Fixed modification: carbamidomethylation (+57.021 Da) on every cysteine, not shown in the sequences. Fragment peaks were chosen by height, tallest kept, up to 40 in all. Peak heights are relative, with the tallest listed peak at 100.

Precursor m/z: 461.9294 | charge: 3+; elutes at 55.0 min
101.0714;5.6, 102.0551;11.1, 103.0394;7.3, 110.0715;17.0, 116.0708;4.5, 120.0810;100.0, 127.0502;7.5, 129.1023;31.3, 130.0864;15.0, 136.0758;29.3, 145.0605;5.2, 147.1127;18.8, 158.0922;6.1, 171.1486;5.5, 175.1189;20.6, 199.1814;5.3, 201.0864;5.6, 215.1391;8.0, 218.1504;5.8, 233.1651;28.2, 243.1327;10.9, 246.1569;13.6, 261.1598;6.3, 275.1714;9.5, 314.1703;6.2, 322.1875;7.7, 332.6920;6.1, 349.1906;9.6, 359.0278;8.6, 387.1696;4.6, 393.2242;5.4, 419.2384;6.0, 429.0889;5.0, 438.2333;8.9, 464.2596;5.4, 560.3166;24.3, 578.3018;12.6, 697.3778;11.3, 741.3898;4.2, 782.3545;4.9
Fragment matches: y1 +R = 175.1189, y5 = 560.3166, y6 +H = 697.3778, y6^2 = 349.1906, b2 +FL = 261.1598, y1-NH3 = 158.0922, a2 = 233.1651, EA internal = 201.0864, LE-CO internal = 215.1391, LE internal = 243.1327, LEA internal = 314.1703, ALH internal = 322.1875, imm. Q = 101.0714, imm. E = 102.0551, imm. H = 110.0715, imm. F = 120.0810
Likeliest peptide: FLLEALHGQVTR, probability 0.90
Modifications: none
Elemental formula: C63H102N18O17
Monoisotopic mass: 1382.7670 Da
Bonds covered: 4 of 11
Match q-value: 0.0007
Precursor neutral mass: 1382.766 Da

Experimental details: Protein digestion was performed with trypsin. Fragmentation was carried out by HCD, with Q Exactive as the instrument.